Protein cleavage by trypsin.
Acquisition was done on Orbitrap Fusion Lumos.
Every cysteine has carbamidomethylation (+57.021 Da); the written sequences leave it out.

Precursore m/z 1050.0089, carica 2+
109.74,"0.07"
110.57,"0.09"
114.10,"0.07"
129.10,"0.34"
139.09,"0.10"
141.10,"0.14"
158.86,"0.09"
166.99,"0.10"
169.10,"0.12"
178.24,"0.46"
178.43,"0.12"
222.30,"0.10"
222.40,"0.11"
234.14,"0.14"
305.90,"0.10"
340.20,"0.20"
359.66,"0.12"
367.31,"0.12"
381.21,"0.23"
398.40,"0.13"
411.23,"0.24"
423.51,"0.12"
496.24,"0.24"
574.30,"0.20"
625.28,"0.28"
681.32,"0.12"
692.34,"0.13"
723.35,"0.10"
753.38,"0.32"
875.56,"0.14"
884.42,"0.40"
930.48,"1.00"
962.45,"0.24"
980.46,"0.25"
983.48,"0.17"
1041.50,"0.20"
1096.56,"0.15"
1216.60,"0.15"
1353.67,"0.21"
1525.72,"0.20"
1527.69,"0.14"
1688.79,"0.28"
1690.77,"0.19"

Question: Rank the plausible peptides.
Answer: APNKYGDEQLVMKEDFSK (prob. 99%)

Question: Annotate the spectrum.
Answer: 129.10 = y1-H2O, 141.10 = a2, 169.10 = b2, 234.14 = y2, 340.20 = int PNK, 381.21 = y3, 411.23 = b4, 496.24 = y4, 574.30 = b5, 625.28 = y5, 753.38 = y6, 884.42 = y7, 983.48 = y8, 1041.50 = precursor-NH3++, 1096.56 = y9, 1353.67 = y11, 1525.72 = y13, 1688.79 = y14

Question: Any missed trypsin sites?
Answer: The missed-cleavage count is 2, with no cut after K4 and K13.

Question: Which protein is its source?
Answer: Uncharacterized protein (CTM46_00960, A0A2D3LHS0), residues 68 to 85; it is shared, with other genes numbering 3.

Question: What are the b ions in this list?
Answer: b2, b4 and b5.